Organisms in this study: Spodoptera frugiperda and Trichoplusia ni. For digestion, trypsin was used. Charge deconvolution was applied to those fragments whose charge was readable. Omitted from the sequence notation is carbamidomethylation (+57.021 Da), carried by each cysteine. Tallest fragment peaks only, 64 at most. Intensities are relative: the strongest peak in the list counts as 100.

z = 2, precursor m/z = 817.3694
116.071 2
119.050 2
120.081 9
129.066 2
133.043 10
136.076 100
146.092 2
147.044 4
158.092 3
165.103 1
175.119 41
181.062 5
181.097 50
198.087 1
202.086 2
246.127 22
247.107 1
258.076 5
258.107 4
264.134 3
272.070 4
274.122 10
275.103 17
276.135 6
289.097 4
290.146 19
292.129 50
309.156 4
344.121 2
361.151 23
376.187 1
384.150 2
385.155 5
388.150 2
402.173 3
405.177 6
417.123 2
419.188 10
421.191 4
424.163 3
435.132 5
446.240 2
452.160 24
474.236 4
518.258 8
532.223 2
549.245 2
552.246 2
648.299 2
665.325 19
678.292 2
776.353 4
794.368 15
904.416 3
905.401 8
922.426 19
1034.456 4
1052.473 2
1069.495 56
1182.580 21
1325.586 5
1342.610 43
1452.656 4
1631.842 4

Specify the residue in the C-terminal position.
Arginine, symbol R.

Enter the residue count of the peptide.
Length: 12 residues.

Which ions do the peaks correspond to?
ion	m/z
y1	175.12
y2	290.15
y3	419.19
y4	518.26
y5	665.33
y6	794.37
y7	922.43
y8	1069.50
y9	1182.58
y10	1342.61
b2	292.13
b3	452.16
y1-17	158.09
y5-17	648.30
y6-18	776.35
y7-18	904.42
y7-17	905.40
y8-17	1052.47
y10-17	1325.59
y11-18	1452.66
b2-18	274.12
b2-17	275.10
b3-17	435.13
a2	264.13
a3	424.16
int. QE	258.11
int. FQ	276.14
int. QC	289.10
int. EFV	376.19
int. FQE	405.18
int. CIF	421.19
int. QCIF	549.25
int. FQEF	552.25
imm(F)	120.08
imm(C(cam))	133.04
imm(Y)	136.08

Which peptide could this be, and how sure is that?
YQCIFQEFVEDR, 99%

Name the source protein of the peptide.
Maternal protein tudor isoform X1 (LOC118272723, A0A9R0D980, Spodoptera frugiperda), residues 1196 to 1207; the same sequence is also encoded elsewhere (other genes: 1).

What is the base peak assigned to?
The peak at m/z 136.076 comes from imm(Y), that is, the immonium ion of tyrosine.

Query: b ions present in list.
b2 and b3.